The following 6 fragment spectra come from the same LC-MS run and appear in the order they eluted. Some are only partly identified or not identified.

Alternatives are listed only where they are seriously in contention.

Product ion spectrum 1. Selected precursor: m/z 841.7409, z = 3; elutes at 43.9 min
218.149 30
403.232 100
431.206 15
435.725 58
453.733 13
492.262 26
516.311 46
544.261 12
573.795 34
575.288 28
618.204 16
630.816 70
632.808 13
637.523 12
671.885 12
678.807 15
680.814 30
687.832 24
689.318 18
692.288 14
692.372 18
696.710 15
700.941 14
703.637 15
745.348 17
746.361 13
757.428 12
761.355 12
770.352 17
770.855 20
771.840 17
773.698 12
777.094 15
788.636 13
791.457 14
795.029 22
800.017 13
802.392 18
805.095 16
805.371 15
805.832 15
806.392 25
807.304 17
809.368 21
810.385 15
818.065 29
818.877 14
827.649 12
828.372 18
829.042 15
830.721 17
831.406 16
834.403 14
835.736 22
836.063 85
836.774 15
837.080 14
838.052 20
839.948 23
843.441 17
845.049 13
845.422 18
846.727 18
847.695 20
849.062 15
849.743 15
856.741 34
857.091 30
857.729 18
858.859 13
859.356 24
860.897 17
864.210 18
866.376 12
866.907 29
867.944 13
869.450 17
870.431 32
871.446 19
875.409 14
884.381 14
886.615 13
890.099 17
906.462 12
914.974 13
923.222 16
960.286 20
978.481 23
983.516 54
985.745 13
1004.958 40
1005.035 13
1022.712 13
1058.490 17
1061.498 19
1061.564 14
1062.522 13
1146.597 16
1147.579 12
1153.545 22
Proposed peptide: TSRPEN(deam)AIIYNNNEDFQIGQAK, about even
Annotation:
* 218.149 = y2
* 403.232 = y4
* 435.725 = b8++
* 453.733 = y8++
* 492.262 = b9++
* 516.311 = y5
* 573.795 = b10++
* 575.288 = y10++
* 630.816 = b11++
* 680.814 = y12-NH3++
* 687.832 = b12++
* 689.318 = y12++
* 770.855 = y13++
* 809.368 = b14++
* 818.877 = y14-NH3++
* 835.736 = precursor-H2O+++
* 836.063 = precursor-NH3+++
* 866.907 = b15++
* 870.431 = b8
* 875.409 = y15-NH3++
* 906.462 = y8
* 983.516 = b9
* 1146.597 = b10
* 1153.545 = b20++

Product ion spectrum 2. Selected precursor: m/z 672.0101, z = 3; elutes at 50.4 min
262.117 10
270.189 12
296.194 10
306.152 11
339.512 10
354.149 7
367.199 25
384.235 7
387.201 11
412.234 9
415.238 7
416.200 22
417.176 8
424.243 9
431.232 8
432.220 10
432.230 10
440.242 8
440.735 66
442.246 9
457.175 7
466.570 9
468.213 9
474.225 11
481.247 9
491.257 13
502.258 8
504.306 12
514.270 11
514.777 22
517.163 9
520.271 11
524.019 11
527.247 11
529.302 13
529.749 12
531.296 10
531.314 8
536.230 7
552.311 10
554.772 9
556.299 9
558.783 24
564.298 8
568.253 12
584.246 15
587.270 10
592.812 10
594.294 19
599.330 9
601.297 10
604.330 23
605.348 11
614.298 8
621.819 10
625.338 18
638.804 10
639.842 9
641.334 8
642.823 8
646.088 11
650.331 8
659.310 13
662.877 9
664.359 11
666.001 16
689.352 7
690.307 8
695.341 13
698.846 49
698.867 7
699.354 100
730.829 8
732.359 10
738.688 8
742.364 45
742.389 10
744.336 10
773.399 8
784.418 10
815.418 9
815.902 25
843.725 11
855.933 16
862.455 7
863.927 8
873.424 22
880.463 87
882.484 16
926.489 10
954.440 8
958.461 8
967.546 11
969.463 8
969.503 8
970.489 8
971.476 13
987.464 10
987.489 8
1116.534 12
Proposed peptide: VGLNFSPGQSFPASQ(deam)AHLR, highly likely
Annotation:
* 367.199 = b4-NH3
* 432.220 = y8-NH3++
* 440.735 = y8++
* 514.270 = y9++
* 531.296 = b5
* 601.297 = b6-NH3
* 621.819 = y11++
* 625.338 = y5
* 650.331 = y12++
* 666.001 = precursor-H2O+++
* 695.341 = y6-NH3
* 698.846 = y13++
* 742.364 = y14++
* 815.902 = y15++
* 862.455 = y8-H2O
* 863.927 = b17++
* 880.463 = y8
* 969.463 = b10-H2O
* 987.489 = b10
* 1116.534 = b11-H2O

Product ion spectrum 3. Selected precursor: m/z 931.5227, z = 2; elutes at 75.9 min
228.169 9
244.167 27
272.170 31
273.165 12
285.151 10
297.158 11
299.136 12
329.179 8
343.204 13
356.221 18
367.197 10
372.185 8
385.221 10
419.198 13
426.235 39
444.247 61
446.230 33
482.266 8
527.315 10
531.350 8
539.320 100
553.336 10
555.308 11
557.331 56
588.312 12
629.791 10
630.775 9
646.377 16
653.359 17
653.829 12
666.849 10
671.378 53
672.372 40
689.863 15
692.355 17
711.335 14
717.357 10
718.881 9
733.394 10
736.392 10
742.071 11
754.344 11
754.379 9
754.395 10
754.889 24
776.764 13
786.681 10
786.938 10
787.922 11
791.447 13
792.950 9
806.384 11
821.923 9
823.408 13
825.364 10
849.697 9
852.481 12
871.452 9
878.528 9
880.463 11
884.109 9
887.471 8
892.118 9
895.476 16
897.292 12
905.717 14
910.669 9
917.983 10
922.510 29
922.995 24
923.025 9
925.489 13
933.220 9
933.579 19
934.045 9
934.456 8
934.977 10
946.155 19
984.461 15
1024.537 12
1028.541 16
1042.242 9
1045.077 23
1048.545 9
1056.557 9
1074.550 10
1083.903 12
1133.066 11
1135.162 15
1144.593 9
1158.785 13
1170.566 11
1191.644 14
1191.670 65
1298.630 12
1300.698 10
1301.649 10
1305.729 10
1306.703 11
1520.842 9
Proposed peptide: (cam)-TLATLNPESSLFIIASK, about even
Annotation:
* 244.167 = a2
* 343.204 = b3
* 426.235 = b4-H2O
* 444.247 = b4
* 531.350 = y5
* 539.320 = b5-H2O
* 557.331 = b5
* 653.359 = y12++
* 671.378 = b6
* 786.938 = y15-H2O++
* 852.481 = y16++
* 878.528 = y8
* 922.510 = precursor-H2O++
* 922.995 = precursor-NH3++
* 1191.670 = y11
* 1305.729 = y12

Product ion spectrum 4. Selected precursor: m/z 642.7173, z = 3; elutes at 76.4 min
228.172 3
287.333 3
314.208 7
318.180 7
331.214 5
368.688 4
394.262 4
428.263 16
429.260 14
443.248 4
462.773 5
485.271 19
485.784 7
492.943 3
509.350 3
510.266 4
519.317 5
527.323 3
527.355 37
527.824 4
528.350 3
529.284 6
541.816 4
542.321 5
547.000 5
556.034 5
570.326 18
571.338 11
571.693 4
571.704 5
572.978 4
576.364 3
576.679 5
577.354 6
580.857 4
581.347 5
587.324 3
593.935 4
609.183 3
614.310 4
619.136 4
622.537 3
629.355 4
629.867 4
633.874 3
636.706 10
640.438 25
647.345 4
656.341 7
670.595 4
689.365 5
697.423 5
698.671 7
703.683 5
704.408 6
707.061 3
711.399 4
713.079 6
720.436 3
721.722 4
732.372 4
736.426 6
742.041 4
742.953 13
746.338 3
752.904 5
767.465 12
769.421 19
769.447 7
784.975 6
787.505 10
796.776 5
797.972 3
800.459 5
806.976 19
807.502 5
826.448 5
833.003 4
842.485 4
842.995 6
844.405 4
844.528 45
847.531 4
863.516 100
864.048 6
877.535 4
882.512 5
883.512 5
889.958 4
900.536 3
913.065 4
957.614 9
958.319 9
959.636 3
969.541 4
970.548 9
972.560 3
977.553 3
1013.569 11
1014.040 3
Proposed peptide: TVIEKPVW(ox)LGFLGPIIK, more likely than not
Annotation:
* 314.208 = b3
* 318.180 = internal-LGF
* 394.262 = y7++
* 443.248 = b4
* 485.271 = b8++
* 527.355 = y5
* 541.816 = b9++
* 542.321 = b9++ 13C
* 570.326 = b10++
* 571.338 = b5
* 640.438 = y6
* 767.465 = b7
* 787.505 = y7
* 797.972 = y14-H2O++
* 806.976 = y14++
* 844.528 = y8
* 863.516 = y15++
* 957.614 = y9
* 969.541 = b8

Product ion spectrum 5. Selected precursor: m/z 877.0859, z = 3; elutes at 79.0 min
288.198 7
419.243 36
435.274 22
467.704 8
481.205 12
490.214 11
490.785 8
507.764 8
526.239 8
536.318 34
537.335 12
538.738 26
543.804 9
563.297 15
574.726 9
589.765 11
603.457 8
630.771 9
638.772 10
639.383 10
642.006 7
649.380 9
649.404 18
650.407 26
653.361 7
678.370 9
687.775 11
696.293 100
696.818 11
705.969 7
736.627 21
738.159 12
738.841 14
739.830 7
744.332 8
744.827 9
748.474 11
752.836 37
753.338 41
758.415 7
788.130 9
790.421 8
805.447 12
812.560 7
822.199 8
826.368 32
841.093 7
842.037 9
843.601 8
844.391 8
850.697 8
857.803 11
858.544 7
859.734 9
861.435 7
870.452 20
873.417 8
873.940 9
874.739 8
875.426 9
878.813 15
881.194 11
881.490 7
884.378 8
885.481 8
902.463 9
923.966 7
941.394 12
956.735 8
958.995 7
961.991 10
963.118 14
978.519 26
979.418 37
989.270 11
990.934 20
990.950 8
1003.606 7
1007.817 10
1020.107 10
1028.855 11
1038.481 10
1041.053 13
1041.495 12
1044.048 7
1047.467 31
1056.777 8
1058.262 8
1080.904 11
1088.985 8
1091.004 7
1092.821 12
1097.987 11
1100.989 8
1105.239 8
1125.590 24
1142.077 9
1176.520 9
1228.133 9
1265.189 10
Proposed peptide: KGM(diox)GQTETNPEADLFDDVITFIR, more likely than not
Annotation:
* 288.198 = y2
* 435.274 = y3
* 481.205 = b9-H2O++
* 490.214 = b9++
* 536.318 = y4
* 538.738 = b10++
* 563.297 = y9++
* 638.772 = b12++
* 649.404 = y5
* 687.775 = b13-NH3++
* 696.293 = b13++
* 744.332 = b14-NH3++
* 744.827 = b14-NH3++ 13C
* 748.474 = y6
* 752.836 = b14++
* 753.338 = b14++ 13C
* 826.368 = b15++
* 873.940 = y15-H2O++
* 941.394 = b17++
* 978.519 = y8
* 979.418 = b9
* 990.934 = b18++
* 1038.481 = b19-H2O++
* 1047.467 = b19++
* 1088.985 = b20-H2O++
* 1097.987 = b20++
* 1125.590 = y9

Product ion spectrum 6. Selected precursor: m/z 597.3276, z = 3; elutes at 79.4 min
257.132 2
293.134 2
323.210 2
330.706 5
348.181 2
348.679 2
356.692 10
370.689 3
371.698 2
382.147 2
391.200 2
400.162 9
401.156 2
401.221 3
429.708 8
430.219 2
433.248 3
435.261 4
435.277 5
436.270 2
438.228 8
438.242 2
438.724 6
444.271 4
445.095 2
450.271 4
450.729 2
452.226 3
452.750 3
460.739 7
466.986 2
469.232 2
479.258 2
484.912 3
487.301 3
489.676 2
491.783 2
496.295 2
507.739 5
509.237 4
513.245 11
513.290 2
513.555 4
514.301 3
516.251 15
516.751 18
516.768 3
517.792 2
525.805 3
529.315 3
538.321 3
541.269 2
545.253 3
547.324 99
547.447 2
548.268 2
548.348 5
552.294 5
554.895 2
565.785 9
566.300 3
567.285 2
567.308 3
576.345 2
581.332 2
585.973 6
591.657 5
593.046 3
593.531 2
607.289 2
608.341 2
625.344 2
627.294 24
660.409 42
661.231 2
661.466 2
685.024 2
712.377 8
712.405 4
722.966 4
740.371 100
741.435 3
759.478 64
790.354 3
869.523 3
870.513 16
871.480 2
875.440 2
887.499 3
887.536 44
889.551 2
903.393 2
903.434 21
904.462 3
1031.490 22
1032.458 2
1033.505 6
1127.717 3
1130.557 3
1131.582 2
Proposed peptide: DFHINLYQVLPW(kyn)LK, highly likely
Annotation:
* 330.706 = y5++
* 370.689 = b6++
* 382.147 = b3-H2O
* 391.200 = internal-NLY
* 400.162 = b3
* 401.221 = internal-LPW(kyn)
* 433.248 = y3-NH3
* 444.271 = y7++
* 450.271 = y3
* 452.226 = b7++
* 507.739 = b8-NH3++
* 513.245 = b4
* 514.301 = internal-LPW(kyn)L
* 516.251 = b8++
* 516.751 = b8++ 13C
* 525.805 = y8++
* 529.315 = y4-H2O
* 547.324 = y4
* 565.785 = b9++
* 591.657 = precursor-NH3+++
* 627.294 = b5
* 660.409 = y5
* 712.377 = a6
* 740.371 = b6
* 759.478 = y6
* 870.513 = y7-NH3
* 875.440 = a7
* 887.536 = y7
* 903.434 = b7
* 1031.490 = b8
* 1130.557 = b9

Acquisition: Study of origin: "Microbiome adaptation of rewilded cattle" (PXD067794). Species sampled: Bos taurus. Sample details: material: feces; setting: rewilded free-ranging herd, forest and coastal foraging; extract: microbial cell protein, in-gel tryptic digest. Protease used: trypsin. The spectra were recorded on timsTOF Pro.